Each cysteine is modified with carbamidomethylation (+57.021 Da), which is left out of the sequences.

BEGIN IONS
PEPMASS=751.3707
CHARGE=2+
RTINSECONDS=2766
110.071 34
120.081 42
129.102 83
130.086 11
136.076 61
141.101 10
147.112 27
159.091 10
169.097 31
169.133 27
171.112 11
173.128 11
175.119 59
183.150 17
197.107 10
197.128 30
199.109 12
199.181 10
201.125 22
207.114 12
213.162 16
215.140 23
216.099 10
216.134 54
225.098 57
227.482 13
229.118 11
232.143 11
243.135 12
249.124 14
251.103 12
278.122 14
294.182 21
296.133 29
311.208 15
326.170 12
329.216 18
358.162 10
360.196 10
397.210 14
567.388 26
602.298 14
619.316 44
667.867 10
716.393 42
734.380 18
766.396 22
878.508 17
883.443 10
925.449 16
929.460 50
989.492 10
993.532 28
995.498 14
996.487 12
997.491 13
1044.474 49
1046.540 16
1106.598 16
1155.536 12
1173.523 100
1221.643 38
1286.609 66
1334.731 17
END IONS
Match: SKIEDYFPEFAR
Conf.: very high
Monoisotopic mass: 1500.7249 Da; Share of listed intensity explained: 39%; Bonds covered: 7 of 11; Protein: Guanine nucleotide-binding protein G(s) subunit alpha isoforms short (GNAS, P04896); Location: 306-317; Residues the ladder does not order: S1-K2, P8-A11
Peak labels:
ion	m/z
y1 +R	175.12
y5	619.32
y6 +F	766.40
y7 +Y	929.46
y8 +D	1044.47
y9 +E	1173.52
y10 +I	1286.61
b2 +SK	216.13
b3 +I	329.22
y5-NH3	602.30
b2-NH3	199.11
b3-H2O	311.21
int IED	358.16
imm. F	120.08
imm. Y	136.08

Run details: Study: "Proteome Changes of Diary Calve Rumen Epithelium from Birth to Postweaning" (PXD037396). Derived from Bos taurus. Digestion enzyme: trypsin. The mass spectrometer used was Q Exactive HF, with HCD as the fragmentation method.